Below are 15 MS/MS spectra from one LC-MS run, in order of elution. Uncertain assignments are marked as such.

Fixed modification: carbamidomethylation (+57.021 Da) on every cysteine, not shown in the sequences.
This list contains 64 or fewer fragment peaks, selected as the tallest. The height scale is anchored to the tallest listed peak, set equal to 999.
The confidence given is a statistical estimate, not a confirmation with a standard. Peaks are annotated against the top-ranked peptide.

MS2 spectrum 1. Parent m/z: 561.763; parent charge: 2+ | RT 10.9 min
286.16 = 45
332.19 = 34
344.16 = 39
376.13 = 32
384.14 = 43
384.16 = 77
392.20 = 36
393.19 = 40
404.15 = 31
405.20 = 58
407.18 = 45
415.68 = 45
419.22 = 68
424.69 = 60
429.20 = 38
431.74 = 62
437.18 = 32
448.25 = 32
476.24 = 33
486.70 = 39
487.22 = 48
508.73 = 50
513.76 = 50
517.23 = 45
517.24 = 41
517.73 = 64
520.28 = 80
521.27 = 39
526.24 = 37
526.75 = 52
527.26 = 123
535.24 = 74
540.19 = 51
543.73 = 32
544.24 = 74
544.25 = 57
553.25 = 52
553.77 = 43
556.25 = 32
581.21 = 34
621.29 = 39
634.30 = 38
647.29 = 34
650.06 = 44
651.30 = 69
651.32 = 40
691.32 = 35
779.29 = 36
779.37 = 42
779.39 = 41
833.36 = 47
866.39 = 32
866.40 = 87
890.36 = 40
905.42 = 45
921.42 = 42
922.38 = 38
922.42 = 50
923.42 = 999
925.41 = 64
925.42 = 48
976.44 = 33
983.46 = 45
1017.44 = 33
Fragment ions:
| m/z | ion |
|---|---|
| 419.22 | y4 |
| 520.28 | y5 |
| 651.30 | y6 |
| 779.37 | y7 |
| 866.40 | y8 |
| 923.42 | y9 |
| 526.24 | y10 2+ |
| 344.16 | b4 |
| 634.30 | y6-NH3 |
| 905.42 | y9-H2O |
| 517.24 | y10-H2O 2+ |
| 517.73 | y10-NH3 2+ |
| 553.25 | parent-NH3 2+ |
Peptide: AQGSQMTSGQK
Conf.: 0.99
Also possible: none

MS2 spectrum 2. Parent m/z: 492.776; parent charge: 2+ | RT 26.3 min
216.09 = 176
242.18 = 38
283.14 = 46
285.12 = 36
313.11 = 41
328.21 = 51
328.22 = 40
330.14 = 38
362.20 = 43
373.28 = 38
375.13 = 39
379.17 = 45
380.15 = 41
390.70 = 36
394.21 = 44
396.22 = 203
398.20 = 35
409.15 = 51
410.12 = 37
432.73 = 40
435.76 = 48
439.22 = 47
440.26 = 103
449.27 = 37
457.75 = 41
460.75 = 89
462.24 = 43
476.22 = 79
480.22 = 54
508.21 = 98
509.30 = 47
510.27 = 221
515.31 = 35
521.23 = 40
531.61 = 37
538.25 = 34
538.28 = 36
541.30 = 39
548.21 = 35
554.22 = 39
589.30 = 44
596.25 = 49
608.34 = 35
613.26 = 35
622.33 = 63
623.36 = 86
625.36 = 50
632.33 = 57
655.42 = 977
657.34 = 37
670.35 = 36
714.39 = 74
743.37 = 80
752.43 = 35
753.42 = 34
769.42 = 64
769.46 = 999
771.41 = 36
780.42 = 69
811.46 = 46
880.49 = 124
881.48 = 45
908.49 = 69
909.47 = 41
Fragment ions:
| m/z | ion |
|---|---|
| 373.28 | y3 |
| 655.42 | y6 |
| 328.21 | y6 2+ |
| 769.46 | y7 |
| 216.09 | b2 |
| 330.14 | b3 |
| 242.18 | y2-H2O |
| 752.43 | y7-NH3 |
| 880.49 | y8-NH3 |
| 313.11 | b3-NH3 |
| 283.14 | internal PNA |
| 396.22 | internal PNAL |
| 509.30 | internal PNALL |
Peptide: SQNPNALLK
Conf.: 0.90
Also possible: none

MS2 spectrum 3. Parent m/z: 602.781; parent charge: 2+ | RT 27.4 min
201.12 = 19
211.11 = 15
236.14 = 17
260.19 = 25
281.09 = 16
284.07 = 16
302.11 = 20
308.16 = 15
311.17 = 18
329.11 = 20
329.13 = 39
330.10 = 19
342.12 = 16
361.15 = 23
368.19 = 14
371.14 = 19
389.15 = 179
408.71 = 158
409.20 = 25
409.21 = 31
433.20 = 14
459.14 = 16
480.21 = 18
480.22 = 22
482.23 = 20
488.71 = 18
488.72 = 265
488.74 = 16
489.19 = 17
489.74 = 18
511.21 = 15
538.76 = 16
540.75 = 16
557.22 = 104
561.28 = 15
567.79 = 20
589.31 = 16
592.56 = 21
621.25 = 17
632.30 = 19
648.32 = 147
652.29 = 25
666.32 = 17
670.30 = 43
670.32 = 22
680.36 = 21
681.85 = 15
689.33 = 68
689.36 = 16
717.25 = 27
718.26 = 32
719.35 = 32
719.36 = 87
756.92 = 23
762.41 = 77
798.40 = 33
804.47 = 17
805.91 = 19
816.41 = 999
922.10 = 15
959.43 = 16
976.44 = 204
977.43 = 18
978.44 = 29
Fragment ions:
| m/z | ion |
|---|---|
| 561.28 | y5 |
| 648.32 | y6 |
| 719.36 | y7 |
| 816.41 | y8 |
| 408.71 | y8 2+ |
| 976.44 | y9 |
| 488.72 | y9 2+ |
| 389.15 | b3 |
| 798.40 | y8-H2O |
| 480.21 | y9-NH3 2+ |
| 211.11 | b2-H2O |
| 371.14 | b3-H2O |
| 201.12 | a2 |
| 361.15 | a3 |
| 329.13 | internal CPA |
| 557.22 | internal PASGED |
Peptide: DLCPASGEDIK
Conf.: 0.99
Also possible: none

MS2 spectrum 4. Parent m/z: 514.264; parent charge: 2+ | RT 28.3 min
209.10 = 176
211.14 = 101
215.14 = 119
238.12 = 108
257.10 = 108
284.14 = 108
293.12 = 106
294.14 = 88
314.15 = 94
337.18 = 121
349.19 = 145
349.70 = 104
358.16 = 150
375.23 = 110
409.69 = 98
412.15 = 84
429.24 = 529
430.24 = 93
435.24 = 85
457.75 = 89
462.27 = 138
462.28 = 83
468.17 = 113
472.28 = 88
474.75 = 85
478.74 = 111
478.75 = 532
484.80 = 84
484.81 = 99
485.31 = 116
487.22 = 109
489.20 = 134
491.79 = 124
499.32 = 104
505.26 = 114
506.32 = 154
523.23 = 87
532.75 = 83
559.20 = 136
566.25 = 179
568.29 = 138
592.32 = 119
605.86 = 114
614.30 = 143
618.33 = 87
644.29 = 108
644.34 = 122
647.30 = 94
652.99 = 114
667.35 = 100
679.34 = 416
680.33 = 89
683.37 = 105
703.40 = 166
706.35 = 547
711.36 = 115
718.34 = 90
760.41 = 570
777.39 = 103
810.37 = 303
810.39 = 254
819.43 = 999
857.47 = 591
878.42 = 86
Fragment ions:
| m/z | ion |
|---|---|
| 349.19 | y3 |
| 462.28 | y4 |
| 706.35 | y6 |
| 819.43 | y7 |
| 478.75 | y8 2+ |
| 209.10 | b2 |
| 566.25 | b5 |
| 679.34 | b6 |
| 810.39 | b7 |
| 505.26 | parent-H2O 2+ |
| 358.16 | internal LDE |
| 489.20 | internal DELM |
Peptide: AHLDELMAK
Conf.: 0.99
Also possible: none

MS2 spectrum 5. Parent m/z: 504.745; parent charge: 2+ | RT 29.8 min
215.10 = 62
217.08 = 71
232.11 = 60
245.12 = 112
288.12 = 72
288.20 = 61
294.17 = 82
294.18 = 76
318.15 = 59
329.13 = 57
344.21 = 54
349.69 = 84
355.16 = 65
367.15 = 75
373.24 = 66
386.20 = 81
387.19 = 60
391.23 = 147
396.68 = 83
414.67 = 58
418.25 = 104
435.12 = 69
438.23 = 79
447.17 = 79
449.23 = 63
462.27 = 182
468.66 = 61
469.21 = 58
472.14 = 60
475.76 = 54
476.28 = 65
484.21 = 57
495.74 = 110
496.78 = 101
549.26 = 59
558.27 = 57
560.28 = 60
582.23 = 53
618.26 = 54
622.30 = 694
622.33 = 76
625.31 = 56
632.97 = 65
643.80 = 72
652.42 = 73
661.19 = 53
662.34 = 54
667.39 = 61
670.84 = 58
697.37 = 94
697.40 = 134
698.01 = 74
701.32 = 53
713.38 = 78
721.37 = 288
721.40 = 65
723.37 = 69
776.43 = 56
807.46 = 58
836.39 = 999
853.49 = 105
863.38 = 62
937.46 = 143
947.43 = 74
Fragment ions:
| m/z | ion |
|---|---|
| 294.18 | y2 |
| 391.23 | y3 |
| 462.27 | y4 |
| 622.30 | y5 |
| 721.37 | y6 |
| 836.39 | y7 |
| 937.46 | y8 |
| 288.12 | b3 |
| 387.19 | b4 |
| 618.26 | b6 |
| 495.74 | parent-H2O 2+ |
| 215.10 | internal DV |
| 329.13 | internal CAP |
Peptide: ATDVCAPFK
Conf.: 0.99
Also possible: none

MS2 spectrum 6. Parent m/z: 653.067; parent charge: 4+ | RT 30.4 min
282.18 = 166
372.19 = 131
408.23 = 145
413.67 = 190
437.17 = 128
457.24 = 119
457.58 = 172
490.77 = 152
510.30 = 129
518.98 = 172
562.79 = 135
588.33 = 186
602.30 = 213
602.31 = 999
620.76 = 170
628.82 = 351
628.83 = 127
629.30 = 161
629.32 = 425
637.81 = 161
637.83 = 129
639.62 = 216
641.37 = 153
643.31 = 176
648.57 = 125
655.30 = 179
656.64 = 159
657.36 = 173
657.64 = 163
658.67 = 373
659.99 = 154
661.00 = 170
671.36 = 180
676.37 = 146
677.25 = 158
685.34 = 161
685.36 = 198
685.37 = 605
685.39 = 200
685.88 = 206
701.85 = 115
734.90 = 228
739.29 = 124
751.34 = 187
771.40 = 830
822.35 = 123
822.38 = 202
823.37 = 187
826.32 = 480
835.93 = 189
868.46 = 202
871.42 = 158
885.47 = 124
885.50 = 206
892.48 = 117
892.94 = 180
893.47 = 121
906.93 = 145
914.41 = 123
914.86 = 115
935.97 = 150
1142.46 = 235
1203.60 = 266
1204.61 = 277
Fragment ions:
| m/z | ion |
|---|---|
| 739.29 | y6 |
| 826.32 | y7 |
| 413.67 | y7 2+ |
| 620.76 | y11 2+ |
| 628.82 | b15 2+ |
| 685.37 | b16 2+ |
| 457.24 | b16 3+ |
| 734.90 | b17 2+ |
| 835.93 | b19 2+ |
| 892.48 | b20 2+ |
| 935.97 | b21 2+ |
| 490.77 | b11-H2O 2+ |
| 562.79 | b13-H2O 2+ |
| 676.37 | b16-H2O 2+ |
| 648.57 | parent-H2O 4+ |
| 457.58 | b16 3+ iso1 |
| 629.32 | b15 2+ iso1 |
Peptide: RKGGTAPTAASSGGGIVSDLSCQSCGK
Conf.: 0.60
Also possible: none

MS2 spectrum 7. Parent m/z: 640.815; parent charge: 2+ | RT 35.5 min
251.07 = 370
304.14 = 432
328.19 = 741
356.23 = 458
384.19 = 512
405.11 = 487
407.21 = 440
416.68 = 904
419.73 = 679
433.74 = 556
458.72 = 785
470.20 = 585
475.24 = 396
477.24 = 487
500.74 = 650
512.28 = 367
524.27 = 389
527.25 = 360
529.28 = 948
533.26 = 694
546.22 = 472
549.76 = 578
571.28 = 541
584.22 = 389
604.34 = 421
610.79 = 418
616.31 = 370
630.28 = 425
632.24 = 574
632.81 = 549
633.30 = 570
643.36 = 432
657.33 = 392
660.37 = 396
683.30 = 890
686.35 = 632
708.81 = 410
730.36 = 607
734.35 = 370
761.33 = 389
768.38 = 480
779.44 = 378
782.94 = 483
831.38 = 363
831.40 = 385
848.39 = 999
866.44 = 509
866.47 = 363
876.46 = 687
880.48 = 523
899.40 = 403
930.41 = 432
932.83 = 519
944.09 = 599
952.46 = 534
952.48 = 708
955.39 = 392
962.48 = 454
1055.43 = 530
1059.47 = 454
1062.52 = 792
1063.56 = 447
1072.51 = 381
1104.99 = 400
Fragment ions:
| m/z | ion |
|---|---|
| 475.24 | y4 |
| 734.35 | y6 |
| 848.39 | y7 |
| 1062.52 | y9 |
| 529.28 | b5-H2O |
| 657.33 | b6-H2O |
Peptide: AFTLNQMQAEK
Conf.: 0.90
Also possible: none

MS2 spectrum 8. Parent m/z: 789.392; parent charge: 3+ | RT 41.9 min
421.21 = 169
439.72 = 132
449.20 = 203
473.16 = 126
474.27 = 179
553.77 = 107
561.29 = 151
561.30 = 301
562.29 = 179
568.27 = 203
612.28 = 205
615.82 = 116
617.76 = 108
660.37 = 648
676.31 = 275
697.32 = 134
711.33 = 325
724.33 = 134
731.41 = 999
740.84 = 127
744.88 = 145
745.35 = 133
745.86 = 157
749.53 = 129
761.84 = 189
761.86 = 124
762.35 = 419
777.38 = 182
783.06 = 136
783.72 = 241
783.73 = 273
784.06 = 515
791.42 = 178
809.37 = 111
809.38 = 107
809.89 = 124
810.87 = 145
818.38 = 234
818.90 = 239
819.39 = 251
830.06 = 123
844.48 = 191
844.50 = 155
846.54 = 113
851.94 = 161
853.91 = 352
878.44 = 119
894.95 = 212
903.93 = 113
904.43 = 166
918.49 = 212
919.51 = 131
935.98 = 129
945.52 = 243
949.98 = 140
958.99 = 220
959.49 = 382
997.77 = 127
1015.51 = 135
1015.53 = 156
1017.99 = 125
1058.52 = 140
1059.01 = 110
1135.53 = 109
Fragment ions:
| m/z | ion |
|---|---|
| 474.27 | y5 |
| 561.30 | y6 |
| 660.37 | y7 |
| 731.41 | y8 |
| 844.48 | y9 |
| 945.52 | y10 |
| 744.88 | y15 2+ |
| 1058.52 | y21 2+ |
| 878.44 | b8 |
| 439.72 | b8 2+ |
| 553.77 | b10 2+ |
| 711.33 | b13 2+ |
| 761.84 | b14 2+ |
| 818.38 | b15 2+ |
| 853.91 | b16 2+ |
| 1017.99 | b20 2+ |
| 809.38 | b15-H2O 2+ |
| 809.89 | b15-NH3 2+ |
| 783.72 | parent-NH3 3+ |
| 784.06 | parent-NH3 3+ iso1 |
Peptide: IHKGETPDPMDEATLAVSAAQGK
Conf.: 0.90
Also possible: none

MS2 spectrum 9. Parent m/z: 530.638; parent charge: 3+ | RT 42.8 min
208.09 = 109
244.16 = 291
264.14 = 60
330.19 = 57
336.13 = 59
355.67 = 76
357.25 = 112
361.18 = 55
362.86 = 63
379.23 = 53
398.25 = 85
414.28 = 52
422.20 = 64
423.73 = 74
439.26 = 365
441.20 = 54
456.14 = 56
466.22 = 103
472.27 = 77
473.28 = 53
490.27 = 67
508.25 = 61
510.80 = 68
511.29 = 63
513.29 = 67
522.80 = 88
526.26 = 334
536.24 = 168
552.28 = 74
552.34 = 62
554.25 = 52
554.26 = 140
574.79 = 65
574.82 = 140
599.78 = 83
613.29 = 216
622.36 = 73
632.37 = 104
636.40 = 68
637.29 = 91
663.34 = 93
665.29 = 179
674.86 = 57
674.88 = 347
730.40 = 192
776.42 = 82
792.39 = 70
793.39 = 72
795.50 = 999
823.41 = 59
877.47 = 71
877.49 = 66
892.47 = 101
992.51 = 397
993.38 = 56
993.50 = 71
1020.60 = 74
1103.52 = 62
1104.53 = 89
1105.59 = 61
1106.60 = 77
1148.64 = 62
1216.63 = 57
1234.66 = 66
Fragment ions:
| m/z | ion |
|---|---|
| 244.16 | y2 |
| 357.25 | y3 |
| 795.50 | y7 |
| 398.25 | y7 2+ |
| 1148.64 | y10 |
| 574.82 | y10 2+ |
| 674.88 | y12 2+ |
| 892.47 | b8 |
| 622.36 | y11-H2O 2+ |
| 730.40 | y13-NH3 2+ |
| 1216.63 | b11-NH3 |
| 439.26 | internal PILD |
| 552.34 | internal PILDI |
Peptide: LQSIESHPILDIPK
Conf.: 0.90
Also possible: none

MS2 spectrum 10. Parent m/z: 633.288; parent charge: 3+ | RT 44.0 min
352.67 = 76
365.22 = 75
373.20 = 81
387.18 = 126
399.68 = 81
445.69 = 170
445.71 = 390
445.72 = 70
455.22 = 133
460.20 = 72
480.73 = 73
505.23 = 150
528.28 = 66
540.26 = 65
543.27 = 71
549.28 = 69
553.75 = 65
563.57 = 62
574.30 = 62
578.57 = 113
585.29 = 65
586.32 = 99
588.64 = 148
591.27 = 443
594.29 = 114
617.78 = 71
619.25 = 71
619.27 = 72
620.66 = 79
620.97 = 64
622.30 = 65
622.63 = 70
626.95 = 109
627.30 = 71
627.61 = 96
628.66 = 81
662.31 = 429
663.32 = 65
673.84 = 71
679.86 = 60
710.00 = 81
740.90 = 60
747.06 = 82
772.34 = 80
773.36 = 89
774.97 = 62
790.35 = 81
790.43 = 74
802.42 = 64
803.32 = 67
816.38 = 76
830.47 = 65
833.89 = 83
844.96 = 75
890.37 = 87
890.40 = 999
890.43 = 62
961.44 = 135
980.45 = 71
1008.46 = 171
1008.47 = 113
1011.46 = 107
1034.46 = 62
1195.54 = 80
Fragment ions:
| m/z | ion |
|---|---|
| 591.27 | y5 |
| 662.31 | y6 |
| 890.40 | y8 |
| 445.71 | y8 2+ |
| 961.44 | y9 |
| 1195.54 | y11 |
| 790.35 | b7 |
| 1008.46 | b9 |
| 772.34 | b7-H2O |
| 460.20 | b8-H2O 2+ |
| 627.30 | parent-H2O 3+ |
| 627.61 | parent-NH3 3+ |
Peptide: SHFLM(+15.99)ASFAPMATAEDR
Conf.: 0.90
Also possible: none

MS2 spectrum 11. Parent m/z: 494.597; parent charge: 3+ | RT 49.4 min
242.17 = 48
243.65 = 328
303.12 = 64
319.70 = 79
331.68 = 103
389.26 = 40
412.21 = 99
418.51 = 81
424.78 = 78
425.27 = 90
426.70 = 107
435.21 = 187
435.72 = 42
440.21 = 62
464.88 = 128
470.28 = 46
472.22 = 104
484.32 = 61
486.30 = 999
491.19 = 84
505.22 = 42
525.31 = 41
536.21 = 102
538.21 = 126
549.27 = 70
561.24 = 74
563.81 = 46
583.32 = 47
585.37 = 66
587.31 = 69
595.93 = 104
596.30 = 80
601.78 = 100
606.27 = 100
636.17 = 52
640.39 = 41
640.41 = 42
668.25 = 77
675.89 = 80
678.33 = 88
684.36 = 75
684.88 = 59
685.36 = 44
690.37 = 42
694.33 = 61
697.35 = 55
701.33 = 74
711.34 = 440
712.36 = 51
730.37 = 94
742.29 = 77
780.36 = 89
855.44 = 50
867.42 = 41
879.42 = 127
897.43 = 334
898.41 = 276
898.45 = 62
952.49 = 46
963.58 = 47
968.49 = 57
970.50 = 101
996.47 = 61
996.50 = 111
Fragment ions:
| m/z | ion |
|---|---|
| 486.30 | y4 |
| 243.65 | y4 2+ |
| 585.37 | y5 |
| 596.30 | b5 |
| 711.34 | b6 |
| 897.43 | b7 |
| 996.50 | b8 |
| 694.33 | b6-NH3 |
| 879.42 | b7-H2O |
| 440.21 | b7-H2O 2+ |
| 968.49 | a8 |
Peptide: RNPLDDWVPLTR
Conf.: 0.85
Also possible: none

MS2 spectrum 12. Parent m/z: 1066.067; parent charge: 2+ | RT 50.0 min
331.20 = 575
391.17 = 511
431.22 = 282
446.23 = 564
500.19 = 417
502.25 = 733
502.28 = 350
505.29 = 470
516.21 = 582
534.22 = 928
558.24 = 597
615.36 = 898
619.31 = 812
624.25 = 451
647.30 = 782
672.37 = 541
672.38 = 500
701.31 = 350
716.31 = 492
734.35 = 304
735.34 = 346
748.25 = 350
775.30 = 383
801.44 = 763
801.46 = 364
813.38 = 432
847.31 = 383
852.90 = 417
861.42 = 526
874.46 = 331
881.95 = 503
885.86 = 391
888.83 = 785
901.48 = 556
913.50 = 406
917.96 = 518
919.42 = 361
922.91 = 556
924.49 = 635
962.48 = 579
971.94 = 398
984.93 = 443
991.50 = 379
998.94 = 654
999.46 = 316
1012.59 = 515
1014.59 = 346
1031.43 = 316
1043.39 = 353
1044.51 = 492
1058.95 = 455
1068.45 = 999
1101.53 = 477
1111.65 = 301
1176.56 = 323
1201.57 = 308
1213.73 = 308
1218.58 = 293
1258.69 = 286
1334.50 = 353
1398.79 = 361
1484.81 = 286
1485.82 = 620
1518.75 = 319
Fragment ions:
| m/z | ion |
|---|---|
| 331.20 | y3 |
| 502.28 | y5 |
| 615.36 | y6 |
| 672.38 | y7 |
| 1012.59 | y10 |
| 1111.65 | y11 |
| 1484.81 | y15 |
| 534.22 | b4 |
| 647.30 | b5 |
| 919.42 | b8 |
| 1218.58 | b11 |
| 516.21 | b4-H2O |
| 716.31 | b6-H2O |
| 1101.53 | b10-H2O |
| 1201.57 | b11-NH3 |
| 619.31 | a5 |
Peptide: EFQEISGQTVVIQGIGNVGR
Conf.: 0.99
Also possible: none

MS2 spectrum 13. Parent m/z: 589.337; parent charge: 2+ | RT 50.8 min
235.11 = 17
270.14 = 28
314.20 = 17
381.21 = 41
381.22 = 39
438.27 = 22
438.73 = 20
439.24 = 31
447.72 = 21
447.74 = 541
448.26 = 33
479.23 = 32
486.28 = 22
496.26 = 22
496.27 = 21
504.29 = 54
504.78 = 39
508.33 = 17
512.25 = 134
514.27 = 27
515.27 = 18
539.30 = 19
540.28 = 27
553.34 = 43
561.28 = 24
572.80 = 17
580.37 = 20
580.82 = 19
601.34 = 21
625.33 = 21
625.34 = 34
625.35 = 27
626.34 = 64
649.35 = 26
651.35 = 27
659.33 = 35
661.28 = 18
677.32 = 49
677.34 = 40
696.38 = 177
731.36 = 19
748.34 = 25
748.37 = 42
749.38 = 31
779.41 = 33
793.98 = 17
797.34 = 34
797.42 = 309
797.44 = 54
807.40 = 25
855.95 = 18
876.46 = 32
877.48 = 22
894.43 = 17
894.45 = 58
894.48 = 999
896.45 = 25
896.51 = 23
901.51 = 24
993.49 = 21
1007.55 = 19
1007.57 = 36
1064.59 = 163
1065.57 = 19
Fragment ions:
| m/z | ion |
|---|---|
| 381.22 | y3 |
| 512.25 | y4 |
| 625.34 | y5 |
| 696.38 | y6 |
| 797.42 | y7 |
| 894.48 | y8 |
| 447.74 | y8 2+ |
| 1007.57 | y9 |
| 504.29 | y9 2+ |
| 1064.59 | y10 |
| 553.34 | b6 |
| 779.41 | y7-H2O |
| 876.46 | y8-H2O |
| 438.73 | y8-H2O 2+ |
| 580.82 | parent-NH3 2+ |
| 235.11 | internal YA |
| 479.23 | internal ALMY |
| 514.27 | internal PTALM |
Peptide: IGLPTALMYAK
Conf.: 0.99
Also possible: none

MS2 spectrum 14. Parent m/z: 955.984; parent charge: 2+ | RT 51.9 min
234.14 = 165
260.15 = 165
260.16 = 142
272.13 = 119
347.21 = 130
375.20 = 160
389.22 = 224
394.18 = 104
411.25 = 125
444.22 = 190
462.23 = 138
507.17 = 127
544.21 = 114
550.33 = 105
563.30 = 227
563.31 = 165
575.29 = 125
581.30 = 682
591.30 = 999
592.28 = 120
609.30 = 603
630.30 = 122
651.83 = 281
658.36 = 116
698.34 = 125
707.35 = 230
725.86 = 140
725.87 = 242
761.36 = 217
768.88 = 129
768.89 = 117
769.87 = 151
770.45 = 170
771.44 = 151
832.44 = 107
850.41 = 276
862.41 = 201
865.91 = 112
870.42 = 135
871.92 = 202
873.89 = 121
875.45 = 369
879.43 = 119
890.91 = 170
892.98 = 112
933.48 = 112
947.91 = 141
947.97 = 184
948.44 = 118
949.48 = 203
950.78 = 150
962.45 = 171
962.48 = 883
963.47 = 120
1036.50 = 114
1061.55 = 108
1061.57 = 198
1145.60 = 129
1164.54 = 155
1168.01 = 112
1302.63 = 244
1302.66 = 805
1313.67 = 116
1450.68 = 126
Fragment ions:
| m/z | ion |
|---|---|
| 875.45 | y8 |
| 962.48 | y9 |
| 1061.55 | y10 |
| 1302.66 | y13 |
| 651.83 | y13 2+ |
| 768.88 | y15 2+ |
| 375.20 | b4 |
| 462.23 | b5 |
| 609.30 | b6 |
| 850.41 | b9 |
| 949.48 | b10 |
| 1036.50 | b11 |
| 761.36 | y7-NH3 |
| 862.41 | y17-NH3 2+ |
| 444.22 | b5-H2O |
| 591.30 | b6-H2O |
| 347.21 | a4 |
| 581.30 | a6 |
Peptide: GLGFSFPGSVSPNDSTTLK
Conf.: 0.90
Also possible: none

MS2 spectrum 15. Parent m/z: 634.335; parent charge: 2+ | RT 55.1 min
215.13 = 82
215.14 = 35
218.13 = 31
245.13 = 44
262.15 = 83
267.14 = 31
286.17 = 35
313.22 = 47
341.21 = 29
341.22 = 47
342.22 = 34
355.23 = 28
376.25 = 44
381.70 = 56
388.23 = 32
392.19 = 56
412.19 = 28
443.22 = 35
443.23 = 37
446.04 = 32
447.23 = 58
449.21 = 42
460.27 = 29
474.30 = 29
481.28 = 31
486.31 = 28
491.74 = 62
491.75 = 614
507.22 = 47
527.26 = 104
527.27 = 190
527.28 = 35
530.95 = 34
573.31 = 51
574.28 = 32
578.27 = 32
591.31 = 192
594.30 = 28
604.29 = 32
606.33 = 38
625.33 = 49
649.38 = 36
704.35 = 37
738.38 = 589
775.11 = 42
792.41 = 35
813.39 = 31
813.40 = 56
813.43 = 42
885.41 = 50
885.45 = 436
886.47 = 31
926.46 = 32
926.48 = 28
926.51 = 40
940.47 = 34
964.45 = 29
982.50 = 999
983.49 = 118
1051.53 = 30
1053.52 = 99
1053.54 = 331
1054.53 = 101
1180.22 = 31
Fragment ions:
| m/z | ion |
|---|---|
| 262.15 | y2 |
| 591.31 | y5 |
| 738.38 | y6 |
| 885.45 | y7 |
| 443.23 | y7 2+ |
| 982.50 | y8 |
| 491.75 | y8 2+ |
| 1053.54 | y9 |
| 527.27 | y9 2+ |
| 215.14 | b2 |
| 286.17 | b3 |
| 245.13 | y2-NH3 |
| 573.31 | y5-H2O |
| 574.28 | y5-NH3 |
| 625.33 | parent-H2O 2+ |
Peptide: TLAPFFTDLSR
Conf.: 0.99
Also possible: none

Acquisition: Species of origin: Candidatus Lokiarchaeum ossiferum. The sample: material: formaldehyde-crosslinked cell lysate; treatment: IgG beads (control); extract: immunoprecipitation, on-bead digest. Proteolysis: trypsin. Acquisition instrument: timsTOF HT.